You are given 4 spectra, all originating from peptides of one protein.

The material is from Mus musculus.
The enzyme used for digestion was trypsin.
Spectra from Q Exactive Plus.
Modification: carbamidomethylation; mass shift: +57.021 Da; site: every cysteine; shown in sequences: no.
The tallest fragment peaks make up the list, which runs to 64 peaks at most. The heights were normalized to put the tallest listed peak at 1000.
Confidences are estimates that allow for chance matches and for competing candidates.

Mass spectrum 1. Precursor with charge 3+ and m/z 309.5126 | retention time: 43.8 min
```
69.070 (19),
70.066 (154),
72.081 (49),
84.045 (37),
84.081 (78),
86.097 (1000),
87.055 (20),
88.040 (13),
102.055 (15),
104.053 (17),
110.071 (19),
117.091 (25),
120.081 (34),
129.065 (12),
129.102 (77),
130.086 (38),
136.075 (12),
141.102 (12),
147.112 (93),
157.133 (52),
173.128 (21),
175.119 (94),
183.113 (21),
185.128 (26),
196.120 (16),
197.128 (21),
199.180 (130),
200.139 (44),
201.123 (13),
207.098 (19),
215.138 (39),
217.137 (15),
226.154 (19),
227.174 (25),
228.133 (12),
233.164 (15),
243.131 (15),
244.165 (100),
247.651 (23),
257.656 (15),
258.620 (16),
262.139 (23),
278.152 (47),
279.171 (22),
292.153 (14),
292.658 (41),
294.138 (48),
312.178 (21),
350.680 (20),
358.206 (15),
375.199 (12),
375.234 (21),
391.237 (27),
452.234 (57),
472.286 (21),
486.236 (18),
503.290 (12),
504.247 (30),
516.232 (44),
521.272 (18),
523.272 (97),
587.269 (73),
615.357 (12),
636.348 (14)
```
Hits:
- LLLAGM[Oxidation]HR (prob. 0.99)
Peak assignments: 86.097: imm. L/I, 104.053: imm. M, 110.071: imm. H, 129.065: int. AG, 157.133: int. LA-CO, 175.119: y1, 185.128: int. LA, 199.180: a2, 227.174: b2, 258.620: y4++, 262.139: y5-CH4SO++, 294.138: y5++, 312.178: y2, 350.680: y6++, 452.234: y4-CH4SO, 516.232: y4, 523.272: y5-CH4SO, 587.269: y5, 615.357: b6

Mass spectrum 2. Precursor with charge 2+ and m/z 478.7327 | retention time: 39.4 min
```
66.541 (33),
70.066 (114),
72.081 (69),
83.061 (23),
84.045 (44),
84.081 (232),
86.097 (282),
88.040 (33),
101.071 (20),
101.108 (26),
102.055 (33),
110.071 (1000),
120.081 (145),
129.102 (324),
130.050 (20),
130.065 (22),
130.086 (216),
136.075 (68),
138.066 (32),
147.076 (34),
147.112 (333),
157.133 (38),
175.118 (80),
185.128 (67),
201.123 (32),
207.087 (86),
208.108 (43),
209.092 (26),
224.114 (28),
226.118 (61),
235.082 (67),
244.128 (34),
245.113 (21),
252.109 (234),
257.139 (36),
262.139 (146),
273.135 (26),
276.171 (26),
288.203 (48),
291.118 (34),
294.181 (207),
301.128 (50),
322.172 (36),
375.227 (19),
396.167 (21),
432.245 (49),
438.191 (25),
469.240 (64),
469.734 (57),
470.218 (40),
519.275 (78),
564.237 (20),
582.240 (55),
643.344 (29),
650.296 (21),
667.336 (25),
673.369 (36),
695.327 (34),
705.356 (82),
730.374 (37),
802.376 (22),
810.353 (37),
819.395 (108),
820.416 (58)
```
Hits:
- HNWSGLDK (prob. 0.99)
Peak assignments: 84.081: imm. K-NH3, 86.097: imm. L/I, 88.040: imm. D, 101.108: imm. K, 110.071: imm. H, 129.102: y1-H2O, 130.086: y1-NH3, 147.112: y1, 224.114: a2, 235.082: b2-NH3, 244.128: y2-H2O, 245.113: y2-NH3, 252.109: b2, 262.139: y2, 273.135: int. NW-CO, 301.128: int. NW, 375.227: y3, 432.245: y4, 438.191: b3, 470.218: parent-NH3++, 519.275: y5, 564.237: b5-H2O, 582.240: b5, 695.327: b6, 705.356: y6, 802.376: y7-NH3, 810.353: b7, 819.395: y7

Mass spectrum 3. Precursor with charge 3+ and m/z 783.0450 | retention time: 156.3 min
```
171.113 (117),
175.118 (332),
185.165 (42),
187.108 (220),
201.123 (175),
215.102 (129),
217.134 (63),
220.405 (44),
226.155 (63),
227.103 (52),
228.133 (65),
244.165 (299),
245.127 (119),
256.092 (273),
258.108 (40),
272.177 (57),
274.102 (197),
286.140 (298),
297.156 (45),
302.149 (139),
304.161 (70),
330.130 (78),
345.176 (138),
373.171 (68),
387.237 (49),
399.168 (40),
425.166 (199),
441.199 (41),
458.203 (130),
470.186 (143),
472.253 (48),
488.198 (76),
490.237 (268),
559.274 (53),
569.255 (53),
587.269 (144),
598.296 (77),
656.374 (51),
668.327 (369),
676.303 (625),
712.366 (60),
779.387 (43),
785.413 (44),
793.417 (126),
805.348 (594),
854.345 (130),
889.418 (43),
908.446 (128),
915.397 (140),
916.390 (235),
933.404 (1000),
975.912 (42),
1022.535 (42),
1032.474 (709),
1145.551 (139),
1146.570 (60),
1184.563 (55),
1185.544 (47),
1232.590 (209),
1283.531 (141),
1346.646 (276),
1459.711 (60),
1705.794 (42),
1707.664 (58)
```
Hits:
- GTDVDVGPFLNSLVQEGEWER (prob. 0.99)
Peak assignments: 175.118: y1, 187.108: int. DV-CO, 201.123: int. SL, 215.102: int. DV, 217.134: int. PF-CO, 228.133: int. LN, 245.127: int. PF, 256.092: b3-H2O, 258.108: int. QE, 274.102: b3, 302.149: int. GPF, 304.161: y2, 330.130: int. DVD, 345.176: a4, 373.171: b4, 458.203: y7-H2O++, 470.186: b5-H2O, 472.253: int. PFLN, 488.198: b5, 490.237: y3, 559.274: a6, 569.255: b6-H2O, 587.269: b6, 676.303: y5, 805.348: y6, 915.397: y7-H2O, 933.404: y7, 1032.474: y8, 1145.551: y9, 1184.563: b12-H2O, 1185.544: b12-NH3, 1232.590: y10, 1459.711: y12

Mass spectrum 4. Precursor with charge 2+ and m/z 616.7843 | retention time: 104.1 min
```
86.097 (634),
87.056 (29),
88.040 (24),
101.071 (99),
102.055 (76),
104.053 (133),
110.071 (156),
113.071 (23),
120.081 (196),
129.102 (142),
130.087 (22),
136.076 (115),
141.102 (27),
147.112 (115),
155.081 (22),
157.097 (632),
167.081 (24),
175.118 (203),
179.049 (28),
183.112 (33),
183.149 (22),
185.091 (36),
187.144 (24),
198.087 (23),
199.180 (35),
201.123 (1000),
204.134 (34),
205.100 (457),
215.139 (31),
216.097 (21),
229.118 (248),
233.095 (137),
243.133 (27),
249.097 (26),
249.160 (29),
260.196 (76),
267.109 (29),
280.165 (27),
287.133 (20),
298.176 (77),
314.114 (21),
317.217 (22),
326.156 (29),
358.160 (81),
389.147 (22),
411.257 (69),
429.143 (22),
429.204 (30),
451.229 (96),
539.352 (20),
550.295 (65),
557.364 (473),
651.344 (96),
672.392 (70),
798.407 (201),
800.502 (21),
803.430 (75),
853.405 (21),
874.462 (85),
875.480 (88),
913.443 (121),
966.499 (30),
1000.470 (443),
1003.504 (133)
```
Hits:
- TMSDFTVFER (prob. 0.99)
Peak assignments: 88.040: imm. D, 102.055: imm. E, 104.053: imm. M, 120.081: imm. F, 175.118: y1, 205.100: a2, 233.095: b2, 287.133: y2-NH3, 451.229: y3, 550.295: y4, 651.344: y5, 798.407: y6, 913.443: y7, 1000.470: y8

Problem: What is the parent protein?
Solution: GATOR2 complex protein MIOS (Mios, Q8VE19).

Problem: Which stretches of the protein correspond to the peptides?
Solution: LLLAGMHR (199-206), TMSDFTVFER (346-355), HNWSGLDK (472-479), GTDVDVGPFLNSLVQEGEWER (503-523).

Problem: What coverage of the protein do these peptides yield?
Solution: 47 of 875 amino acid residues (5%).